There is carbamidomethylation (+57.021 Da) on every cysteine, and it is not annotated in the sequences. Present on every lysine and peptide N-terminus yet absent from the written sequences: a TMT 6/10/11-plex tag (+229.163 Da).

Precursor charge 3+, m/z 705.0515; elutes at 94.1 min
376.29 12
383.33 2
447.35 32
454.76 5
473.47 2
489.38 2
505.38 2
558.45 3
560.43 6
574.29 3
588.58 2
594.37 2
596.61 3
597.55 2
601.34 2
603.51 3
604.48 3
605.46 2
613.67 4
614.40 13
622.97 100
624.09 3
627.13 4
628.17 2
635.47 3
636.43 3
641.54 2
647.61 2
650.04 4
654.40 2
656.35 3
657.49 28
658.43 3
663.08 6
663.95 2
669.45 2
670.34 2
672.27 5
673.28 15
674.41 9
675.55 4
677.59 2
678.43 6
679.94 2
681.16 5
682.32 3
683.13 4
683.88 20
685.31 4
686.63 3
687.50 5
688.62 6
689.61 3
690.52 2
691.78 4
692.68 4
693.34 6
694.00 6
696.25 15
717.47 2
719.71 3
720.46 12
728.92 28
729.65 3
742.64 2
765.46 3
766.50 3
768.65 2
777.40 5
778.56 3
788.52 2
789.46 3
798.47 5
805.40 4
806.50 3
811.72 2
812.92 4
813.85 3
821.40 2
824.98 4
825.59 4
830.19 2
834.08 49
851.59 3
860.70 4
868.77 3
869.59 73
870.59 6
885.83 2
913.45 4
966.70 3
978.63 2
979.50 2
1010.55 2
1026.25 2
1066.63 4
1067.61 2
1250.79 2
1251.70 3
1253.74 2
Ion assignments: {"y1 +K": 376.29, "y2 +A": 447.35, "y3 +L": 560.43, "y9^2": 622.97, "y11^2 +PD": 728.92, "b3 +LSQ": 558.45, "b4 +V": 657.49, "b13^2": 834.08, "b14^2 or b6": 869.59, "b4 iso1": 658.43}
Candidate: LSQVPDPPDNM[Oxidation]NLAK
Reliability: 0.99
Theoretical neutral mass: 2112.1291 Da; Precursor mass error: +1.7 ppm; Explained intensity: 49%; Bond coverage: 6 of 14; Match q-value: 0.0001; Protein: Spindle and centriole-associated protein 1 (SPICE1, Q8N0Z3); Residues: 509-523; Precursor neutral mass: 2112.133 Da

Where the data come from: Organism of origin: Homo sapiens. Conditions of this sample: run type: fraction series; strain: Jurkat; material: cells; health: T-cell acute lymphoblastic leukemia cell line; time: 4 hours; tmt channels: vehicle (DMSO) x3, ALV1 1 µM, ALV2 1 µM; fraction: 12. The proteins had been digested by trypsin. Spectra were recorded on Orbitrap Fusion Lumos using CID fragmentation. Fragment masses are of low resolution, good to about 0.5 m/z.